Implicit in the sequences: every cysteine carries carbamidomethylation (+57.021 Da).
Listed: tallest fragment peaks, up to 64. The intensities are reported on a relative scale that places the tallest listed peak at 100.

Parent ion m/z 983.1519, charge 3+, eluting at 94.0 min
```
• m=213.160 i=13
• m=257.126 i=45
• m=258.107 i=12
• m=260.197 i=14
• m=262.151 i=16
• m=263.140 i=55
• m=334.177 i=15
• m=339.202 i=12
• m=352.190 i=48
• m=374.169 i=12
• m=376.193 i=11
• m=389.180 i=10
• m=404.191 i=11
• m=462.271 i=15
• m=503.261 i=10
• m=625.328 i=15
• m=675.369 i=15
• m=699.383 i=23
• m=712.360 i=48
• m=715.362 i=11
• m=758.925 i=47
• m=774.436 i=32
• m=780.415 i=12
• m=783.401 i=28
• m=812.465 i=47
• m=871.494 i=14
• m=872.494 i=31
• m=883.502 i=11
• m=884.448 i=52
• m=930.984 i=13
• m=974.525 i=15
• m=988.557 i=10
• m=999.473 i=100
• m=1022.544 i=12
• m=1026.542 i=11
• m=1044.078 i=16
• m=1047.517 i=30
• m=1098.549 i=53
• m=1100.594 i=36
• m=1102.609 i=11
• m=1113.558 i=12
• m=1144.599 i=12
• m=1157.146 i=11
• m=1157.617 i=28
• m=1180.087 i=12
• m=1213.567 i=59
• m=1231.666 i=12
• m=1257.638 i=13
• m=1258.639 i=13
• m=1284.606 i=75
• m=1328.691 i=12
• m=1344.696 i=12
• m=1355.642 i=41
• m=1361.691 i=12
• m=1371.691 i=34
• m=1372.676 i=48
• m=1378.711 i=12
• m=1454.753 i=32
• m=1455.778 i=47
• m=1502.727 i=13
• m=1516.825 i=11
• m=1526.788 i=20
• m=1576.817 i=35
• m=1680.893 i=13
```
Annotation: y2 = 262.151, y4 = 462.271, y5 = 625.328, y6 = 712.360, y7 = 783.401, y8 = 884.448, y9 = 999.473, y10 = 1098.549, y11 = 1213.567, y12 = 1284.606, y13 = 1355.642, y14 = 1502.727, b3 = 257.126, b4 = 404.191, b5 = 503.261, b10 = 1047.517, b12 = 1257.638, b13 = 1344.696, y26-H2O++ = 1372.676, internal AAD = 258.107, b12 M+1 = 1258.639
Top candidate: ANAFVETAKDPLSTFAADVDTASYTVSR
ID confidence: firm
Modified residues: none; Mass error: +3.1 ppm; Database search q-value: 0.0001; Source protein: von Willebrand factor type A domain protein (MXAN_3574, Q1D6F9); Location: 147-174; Species: Myxococcus xanthus; Measured neutral mass: 2946.434 Da

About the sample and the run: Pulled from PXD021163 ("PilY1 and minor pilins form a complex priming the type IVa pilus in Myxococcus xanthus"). Taxon: Myxococcus xanthus DK 1622. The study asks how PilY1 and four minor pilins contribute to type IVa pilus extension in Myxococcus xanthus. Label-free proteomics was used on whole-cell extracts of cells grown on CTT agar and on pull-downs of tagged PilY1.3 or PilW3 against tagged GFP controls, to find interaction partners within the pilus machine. Digestion protease: trypsin. Acquired on Q Exactive.